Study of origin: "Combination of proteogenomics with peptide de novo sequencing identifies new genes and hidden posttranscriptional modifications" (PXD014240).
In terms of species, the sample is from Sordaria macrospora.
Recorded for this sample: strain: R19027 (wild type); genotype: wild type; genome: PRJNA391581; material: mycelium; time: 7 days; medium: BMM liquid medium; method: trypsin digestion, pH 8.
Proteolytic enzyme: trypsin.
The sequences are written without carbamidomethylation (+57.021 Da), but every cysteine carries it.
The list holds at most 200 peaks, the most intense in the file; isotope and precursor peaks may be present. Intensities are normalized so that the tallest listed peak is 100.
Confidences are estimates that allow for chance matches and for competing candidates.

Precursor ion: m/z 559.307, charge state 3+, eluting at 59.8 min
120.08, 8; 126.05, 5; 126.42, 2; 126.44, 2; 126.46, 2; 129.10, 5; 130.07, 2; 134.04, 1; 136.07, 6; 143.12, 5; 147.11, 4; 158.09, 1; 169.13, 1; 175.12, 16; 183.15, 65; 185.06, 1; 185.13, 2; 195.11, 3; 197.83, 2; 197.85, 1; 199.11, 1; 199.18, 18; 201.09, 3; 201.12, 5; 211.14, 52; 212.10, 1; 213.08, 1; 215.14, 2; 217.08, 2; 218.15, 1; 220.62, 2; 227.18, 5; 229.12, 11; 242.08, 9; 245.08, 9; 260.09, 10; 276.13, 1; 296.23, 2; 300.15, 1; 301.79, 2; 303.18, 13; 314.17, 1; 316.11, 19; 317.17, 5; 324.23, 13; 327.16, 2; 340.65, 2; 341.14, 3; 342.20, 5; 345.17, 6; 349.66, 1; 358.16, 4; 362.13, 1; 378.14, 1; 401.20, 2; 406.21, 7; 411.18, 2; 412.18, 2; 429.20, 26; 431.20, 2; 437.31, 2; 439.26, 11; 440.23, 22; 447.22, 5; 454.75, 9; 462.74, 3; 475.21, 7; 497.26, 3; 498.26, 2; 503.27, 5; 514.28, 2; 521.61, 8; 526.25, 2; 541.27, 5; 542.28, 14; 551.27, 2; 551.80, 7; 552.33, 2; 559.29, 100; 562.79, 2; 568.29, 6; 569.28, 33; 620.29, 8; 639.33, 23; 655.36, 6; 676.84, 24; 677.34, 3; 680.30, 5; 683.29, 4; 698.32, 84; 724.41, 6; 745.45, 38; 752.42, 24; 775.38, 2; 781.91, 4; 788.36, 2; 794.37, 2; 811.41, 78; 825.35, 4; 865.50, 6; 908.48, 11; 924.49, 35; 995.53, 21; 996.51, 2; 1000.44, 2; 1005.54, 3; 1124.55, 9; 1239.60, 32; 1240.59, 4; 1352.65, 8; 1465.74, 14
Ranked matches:
- LPIIDEALIEEHQR (confidence 0.99)
Elemental formula: C74H122N20O24
Theoretical neutral mass: 1674.8941 Da
Explained intensity: 68%
Backbone bonds with an ion: 13 of 13
Taxon: Sordaria macrospora
Precursor neutral mass: 1674.899 Da
Peptide ends: one end was not made by the enzyme
Order not shown by the fragments: none
Peak assignments:
ion	m/z
y1-NH3	158.09
y1	175.12
a2	183.15
AL internal	185.13
II-CO internal	199.18
EA internal	201.09
ID-CO internal	201.12
b2	211.14
DE-CO internal	217.08
y3²⁺	220.62
II internal	227.18
ID internal	229.12
DE internal	245.08
y4-H2O²⁺	276.13
a3	296.23
y2	303.18
EAL internal	314.17
DEA internal	316.11
b3	324.23
y5-H2O²⁺	340.65
y5-NH3²⁺	341.14
IID internal	342.20
y5²⁺	349.66
IDE internal	358.16
y6²⁺	406.21
IDEA internal	429.20
b4	437.31
PIID internal	439.26
y3	440.23
y7²⁺	462.74
y13³⁺	521.61
y4-H2O	551.27
b5	552.33
y9²⁺	562.79
PIIDE internal	568.29
y4	569.28
y10²⁺	620.29
PIIDEA internal	639.33
y11²⁺	676.84
y5-H2O	680.30
y5	698.32
b7	752.42
y13²⁺	781.91
y6-NH3	794.37
y6	811.41
b8	865.50
y7	924.49
y8	995.53
y9	1124.55
y10	1239.60
y10 M+1	1240.59
y12	1465.74